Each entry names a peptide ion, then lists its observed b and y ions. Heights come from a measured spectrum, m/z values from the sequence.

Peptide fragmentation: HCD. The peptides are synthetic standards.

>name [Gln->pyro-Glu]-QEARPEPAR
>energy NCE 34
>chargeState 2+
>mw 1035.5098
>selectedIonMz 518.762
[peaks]
175.119	68 "y1"
241.082	5 "b2"
285.156	13 "y5 2+"
312.119	7 "b3"
343.209	77 "y3"
363.206	4 "y6 2+"
398.725	78 "y7 2+"
468.220	36 "b4"
472.251	4 "y4"
565.273	5 "b5"
569.304	100 "y5"
694.315	88 "b6"
862.405	37 "b8"
$$$$

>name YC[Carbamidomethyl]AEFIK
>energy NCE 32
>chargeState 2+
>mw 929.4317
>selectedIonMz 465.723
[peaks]
147.113	46 "y1"
260.197	30 "y2"
268.658	3 "y4 2+"
304.176	2 "y5 2+"
324.101	24 "b2"
384.191	8 "y6 2+"
395.138	5 "b3"
407.265	32 "y3"
524.181	7 "b4"
536.308	43 "y4"
607.345	100 "y5"
671.249	2 "b5"
767.376	93 "y6"
$$$$

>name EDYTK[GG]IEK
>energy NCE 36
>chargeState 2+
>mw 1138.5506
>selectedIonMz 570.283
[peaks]
147.113	92 "y1"
245.077	53 "b2"
276.155	60 "y2"
389.239	75 "y3"
448.248	12 "y6 2+"
631.377	83 "y4"
732.425	100 "y5"
751.326	6 "b5"
895.488	46 "y6"
1010.515	12 "y7"
$$$$

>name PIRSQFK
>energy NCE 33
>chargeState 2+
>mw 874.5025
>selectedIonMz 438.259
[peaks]
147.113	81 "y1"
211.144	8 "b2"
291.672	26 "b5 2+"
294.181	26 "y2"
365.206	5 "b6 2+"
367.245	17 "b3"
389.732	4 "y6 2+"
454.277	12 "b4"
509.272	11 "y4"
582.336	100 "b5"
665.373	34 "y5"
729.404	39 "b6"
778.457	40 "y6"
$$$$

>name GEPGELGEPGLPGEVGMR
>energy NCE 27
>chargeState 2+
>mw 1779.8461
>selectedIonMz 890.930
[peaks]
175.119	1 "y1"
187.071	2 "b2"
284.124	13 "b3"
341.146	1 "b4"
363.181	2 "y3"
462.249	3 "y4"
470.188	5 "b5"
506.766	2 "y10 2+"
583.272	27 "b6"
640.294	4 "b7"
745.366	28 "y7"
769.336	19 "b8"
797.898	100 "y16 2+"
858.450	2 "y8"
915.472	3 "y9"
1012.524	75 "y10"
1036.495	6 "b11"
1141.567	5 "y11"
1198.589	22 "y12"
1311.673	9 "y13"
1497.737	1 "y15"
$$$$

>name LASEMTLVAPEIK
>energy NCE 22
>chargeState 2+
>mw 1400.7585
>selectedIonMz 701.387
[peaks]
147.113	8 "y1"
185.128	24 "b2"
260.197	8 "y2"
272.160	9 "b3"
389.239	2 "y3"
401.203	15 "b4"
486.292	100 "y4"
501.289	3 "y9 2+"
532.244	18 "b5"
557.329	87 "y5"
609.326	12 "y11 2+"
633.291	15 "b6"
644.844	2 "y12 2+"
656.398	78 "y6"
746.375	21 "b7"
769.482	39 "y7"
845.444	27 "b8"
870.529	63 "y8"
916.481	31 "b9"
1001.570	32 "y9"
1130.613	10 "y10"
1142.576	2 "b11"
1217.645	32 "y11"
1255.660	3 "b12"
1288.682	4 "y12"
$$$$

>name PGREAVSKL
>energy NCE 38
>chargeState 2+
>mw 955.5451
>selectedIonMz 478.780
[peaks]
132.102	19 "y1"
256.135	10 "b5 2+"
260.197	20 "y2"
305.669	7 "b6 2+"
311.183	14 "b3"
347.229	8 "y3"
413.233	16 "b8 2+"
440.225	16 "b4"
511.262	69 "b5"
610.331	100 "b6"
697.363	58 "b7"
825.458	33 "b8"
859.500	8 "y8"
$$$$

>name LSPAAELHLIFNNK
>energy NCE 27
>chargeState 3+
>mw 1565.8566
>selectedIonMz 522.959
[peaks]
201.123	33 "b2"
261.156	3 "y2"
375.199	3 "y3"
443.251	3 "y7 2+"
499.793	9 "y8 2+"
522.267	15 "y4"
599.833	24 "y10 2+"
635.351	45 "y5"
683.878	100 "y12 2+"
727.394	15 "y13 2+"
748.435	9 "y6"
885.494	6 "y7"
$$$$

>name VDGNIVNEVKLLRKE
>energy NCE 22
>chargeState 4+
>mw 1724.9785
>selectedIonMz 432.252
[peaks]
215.103	9 "b2"
376.896	3 "y9 3+"
386.167	7 "b4"
393.763	2 "y6 2+"
409.919	5 "y10 3+"
432.257	28 "y3"
443.298	5 "y7 2+"
447.614	3 "y11 3+"
485.628	3 "y12 3+"
499.251	19 "b5"
504.635	16 "y13 3+"
507.819	5 "y8 2+"
542.977	26 "y14 3+"
545.341	1 "y4"
564.840	100 "y9 2+"
614.375	49 "y10 2+"
658.425	2 "y5"
670.917	17 "y11 2+"
727.938	4 "y12 2+"
786.520	2 "y6"
$$$$

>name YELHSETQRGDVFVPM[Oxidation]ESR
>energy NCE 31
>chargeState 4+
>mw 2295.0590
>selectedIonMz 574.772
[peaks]
175.119	3 "y1"
262.151	10 "y2"
293.113	9 "b2"
318.145	85 "y5 2+"
367.679	2 "y6 2+"
391.194	11 "y3"
439.534	3 "b11 3+"
513.252	3 "y13 3+"
538.229	13 "y4"
543.256	6 "b4"
630.288	3 "b5"
635.282	87 "y5"
658.797	71 "b11 2+"
708.331	100 "b12 2+"
734.350	2 "y6"
759.331	4 "b6"
769.375	4 "y13 2+"
781.865	66 "b13 2+"
831.400	8 "b14 2+"
1316.587	1 "b11"
1415.655	3 "b12"
$$$$

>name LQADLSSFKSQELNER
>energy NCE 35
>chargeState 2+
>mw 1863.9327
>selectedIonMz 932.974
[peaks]
175.119	27 "y1"
242.150	100 "b2"
304.162	7 "y2"
313.187	19 "b3"
418.204	16 "y3"
428.214	40 "b4"
502.262	8 "y8 2+"
531.289	30 "y4"
541.298	6 "b5"
575.796	5 "y9 2+"
619.312	6 "y10 2+"
628.330	2 "b6"
660.331	18 "y5"
662.828	10 "y11 2+"
715.362	1 "b7"
719.370	14 "y12 2+"
776.884	9 "y13 2+"
788.390	20 "y6"
812.402	19 "y14 2+"
862.430	1 "b8"
875.422	94 "y7"
876.432	21 "y15 2+"
1003.517	54 "y8"
1077.557	2 "b10"
1150.585	40 "y9"
1237.617	54 "y10"
1324.649	79 "y11"
1334.659	2 "b12"
1437.733	26 "y12"
1552.760	18 "y13"
1623.797	34 "y14"
$$$$

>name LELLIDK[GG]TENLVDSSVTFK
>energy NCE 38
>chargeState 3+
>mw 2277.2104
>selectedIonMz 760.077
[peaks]
147.113	17 "y1"
243.134	100 "b2"
294.181	19 "y2"
356.218	38 "b3"
395.229	28 "y3"
469.302	9 "b4"
494.297	8 "y4"
581.329	8 "y5"
668.361	20 "y6"
783.388	37 "y7"
791.410	1 "y13 2+"
882.457	31 "y8"
995.541	10 "y9"
1109.584	9 "y10"
1238.626	7 "y11"
1339.674	10 "y12"
$$$$

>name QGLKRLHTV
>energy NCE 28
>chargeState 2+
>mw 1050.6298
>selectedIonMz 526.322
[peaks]
110.071	4 "immonium H"
186.087	14 "b2"
219.134	53 "y2"
299.171	15 "b3"
356.193	17 "y3"
417.259	72 "b7 2+"
433.782	13 "y7 2+"
462.293	37 "y8 2+"
467.783	100 "b8 2+"
469.277	9 "y4"
625.378	24 "y5"
696.452	11 "b6"
753.473	37 "y6"
833.510	38 "b7"
866.557	13 "y7"
923.578	11 "y8"
$$$$

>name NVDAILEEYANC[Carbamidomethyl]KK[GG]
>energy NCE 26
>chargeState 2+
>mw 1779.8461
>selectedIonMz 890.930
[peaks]
214.119	13 "b2"
261.156	17 "y1"
329.146	40 "b3"
389.251	12 "y2"
400.183	83 "b4"
513.267	35 "b5"
549.281	14 "y3"
626.351	18 "b6"
634.801	8 "y9 2+"
663.324	36 "y4"
691.343	5 "y10 2+"
726.861	5 "y11 2+"
734.361	33 "y5"
755.393	15 "b7"
784.375	14 "y12 2+"
833.909	33 "y13 2+"
884.436	21 "b8"
897.425	38 "y6"
1026.467	47 "y7"
1047.499	14 "b9"
1118.536	10 "b10"
1155.510	78 "y8"
1232.579	4 "b11"
1268.594	100 "y9"
1381.678	31 "y10"
1392.610	4 "b12"
1452.715	12 "y11"
1520.705	4 "b13"
1567.742	13 "y12"
$$$$